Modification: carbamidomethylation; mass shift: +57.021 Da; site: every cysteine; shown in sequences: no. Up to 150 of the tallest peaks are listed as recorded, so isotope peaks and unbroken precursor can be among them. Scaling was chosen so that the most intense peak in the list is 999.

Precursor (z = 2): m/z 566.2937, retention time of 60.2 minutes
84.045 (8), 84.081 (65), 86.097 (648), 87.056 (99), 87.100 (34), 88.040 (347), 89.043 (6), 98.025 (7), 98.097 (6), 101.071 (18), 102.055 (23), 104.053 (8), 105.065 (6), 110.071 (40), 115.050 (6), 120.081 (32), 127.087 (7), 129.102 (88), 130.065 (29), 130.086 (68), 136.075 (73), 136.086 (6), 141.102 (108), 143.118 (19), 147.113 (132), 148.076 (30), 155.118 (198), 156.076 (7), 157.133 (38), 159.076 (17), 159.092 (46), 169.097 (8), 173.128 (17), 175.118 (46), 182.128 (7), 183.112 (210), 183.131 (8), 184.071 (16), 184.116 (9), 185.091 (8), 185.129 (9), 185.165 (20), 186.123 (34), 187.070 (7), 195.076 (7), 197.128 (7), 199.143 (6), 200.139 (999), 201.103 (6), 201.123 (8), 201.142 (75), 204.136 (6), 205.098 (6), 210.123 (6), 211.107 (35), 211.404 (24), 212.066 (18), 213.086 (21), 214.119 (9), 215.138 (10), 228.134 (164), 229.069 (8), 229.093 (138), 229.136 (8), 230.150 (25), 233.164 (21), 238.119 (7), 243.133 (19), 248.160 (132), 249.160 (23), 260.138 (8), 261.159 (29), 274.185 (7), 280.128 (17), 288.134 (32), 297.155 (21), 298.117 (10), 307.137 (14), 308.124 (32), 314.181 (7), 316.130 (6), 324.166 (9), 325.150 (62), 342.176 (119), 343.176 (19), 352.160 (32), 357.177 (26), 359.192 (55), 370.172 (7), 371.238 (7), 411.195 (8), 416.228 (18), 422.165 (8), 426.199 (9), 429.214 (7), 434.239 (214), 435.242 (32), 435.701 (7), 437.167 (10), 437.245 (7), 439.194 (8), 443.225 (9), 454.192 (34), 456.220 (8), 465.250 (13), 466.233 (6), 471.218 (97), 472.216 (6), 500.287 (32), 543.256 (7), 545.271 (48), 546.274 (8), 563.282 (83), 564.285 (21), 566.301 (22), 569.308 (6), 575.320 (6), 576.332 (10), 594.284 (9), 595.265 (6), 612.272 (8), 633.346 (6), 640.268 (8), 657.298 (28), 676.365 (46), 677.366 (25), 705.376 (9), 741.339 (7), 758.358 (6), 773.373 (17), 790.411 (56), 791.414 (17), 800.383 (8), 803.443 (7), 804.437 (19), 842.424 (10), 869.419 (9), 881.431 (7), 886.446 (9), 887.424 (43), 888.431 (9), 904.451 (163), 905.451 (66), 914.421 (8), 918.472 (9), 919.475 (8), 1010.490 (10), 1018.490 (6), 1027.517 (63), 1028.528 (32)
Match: NINNLEWTK
Certainty: 0.99
Modified residues: none; Molecular formula: C50H78N14O16; Error: +0.7 ppm; Bond coverage: 7 of 8; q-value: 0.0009; Neutral mass: 1130.573 Da; Cleavage: one end was not made by the enzyme; Residues whose order the peaks leave open: N1-I2
Ion assignments: imm E-H2O (84.045), imm K-NH3 (84.081), imm L/I (86.097), a1 (87.056), imm L/I 13C (87.100), imm E (102.055), y1-H2O (129.102), y1-NH3 (130.086), y1 (147.113), imm W (159.092), a2 (200.139), a2 13C (201.142), b2-H2O (210.123), b2-NH3 (211.107), internal LE-CO (215.138), b2 (228.134), internal NN (229.093), b2 13C (229.136), y2-H2O (230.150), internal LE (243.133), y2 (248.160), internal WT-CO (260.138), internal WT (288.134), internal EW-H2O (298.117), a3 (314.181), internal EW (316.130), b3-H2O (324.166), b3-NH3 (325.150), b3 (342.176), b3 13C (343.176), internal NLE (357.177), y3-H2O (416.228), internal LEW (429.214), y3 (434.239), y3 13C (435.242), b4-NH3 (439.194), b4 (456.220), internal NNLE (471.218), internal NLEW (543.256), y4-H2O (545.271), y4-H2O 13C (546.274), y4 (563.282), y4 13C (564.285), b5 (569.308), y5 (676.365), y5 13C (677.366), y6 (790.411), y6 13C (791.414), y7-H2O (886.446), y7-NH3 (887.424), y7-NH3 13C (888.431), y7 (904.451), y7 13C (905.451)

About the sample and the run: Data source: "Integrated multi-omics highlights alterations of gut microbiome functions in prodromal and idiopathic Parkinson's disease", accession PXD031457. Fecal proteins reduced (DTT), alkylated (iodoacetamide), SP3 bead clean-up, trypsin digestion, two peptide elution fractions; nanoLC on Acclaim PepMap C18 coupled via TriVersa NanoMate to Q Exactive HF, full MS 350-1550 m/z at 120,000 resolution, label-free. Experimental condition: organism: human gut metagenome; material: feces. Protease: trypsin. What were the spectra measured on? Q Exactive HF.